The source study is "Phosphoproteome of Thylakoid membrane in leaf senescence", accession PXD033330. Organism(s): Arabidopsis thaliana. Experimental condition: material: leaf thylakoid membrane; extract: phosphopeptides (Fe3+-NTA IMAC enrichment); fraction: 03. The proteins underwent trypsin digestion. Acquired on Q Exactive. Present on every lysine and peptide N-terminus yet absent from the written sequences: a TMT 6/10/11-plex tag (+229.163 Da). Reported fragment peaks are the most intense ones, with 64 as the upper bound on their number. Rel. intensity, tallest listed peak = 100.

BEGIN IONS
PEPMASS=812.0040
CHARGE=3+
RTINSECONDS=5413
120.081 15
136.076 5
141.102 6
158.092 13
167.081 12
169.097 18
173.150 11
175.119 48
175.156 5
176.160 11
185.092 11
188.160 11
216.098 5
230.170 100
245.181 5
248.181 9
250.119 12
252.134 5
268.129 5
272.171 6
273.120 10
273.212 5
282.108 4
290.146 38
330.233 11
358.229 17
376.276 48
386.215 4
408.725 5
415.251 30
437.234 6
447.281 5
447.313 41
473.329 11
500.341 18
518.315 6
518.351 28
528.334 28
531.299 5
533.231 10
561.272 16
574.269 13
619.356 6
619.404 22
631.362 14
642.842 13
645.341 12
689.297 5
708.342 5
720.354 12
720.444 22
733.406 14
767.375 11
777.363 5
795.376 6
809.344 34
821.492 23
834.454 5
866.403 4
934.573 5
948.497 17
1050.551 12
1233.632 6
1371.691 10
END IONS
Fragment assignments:
ion	m/z
y1	175.119
y8	574.269
y9	689.297
b3	561.272
b4	708.342
b5	795.376
b6	866.403
y1-NH3	158.092
b5-H2O	777.363
a5	767.375
Imm-F	120.081
cleaved tag	230.170
Sequence: DTDFSAES(+79.97)PDLEEDGGGGGGGR
Certainty: 0.90
Chemical formula: C92[13C]4H146N26[15N]O45P; Calculated monoisotopic mass: 2432.9808 Da; Intensity explained: 26%; Bonds covered: 7 of 21; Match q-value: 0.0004; Measured neutral mass: 2432.990 Da; Residues whose order the peaks leave open: D1-D3, E7-E13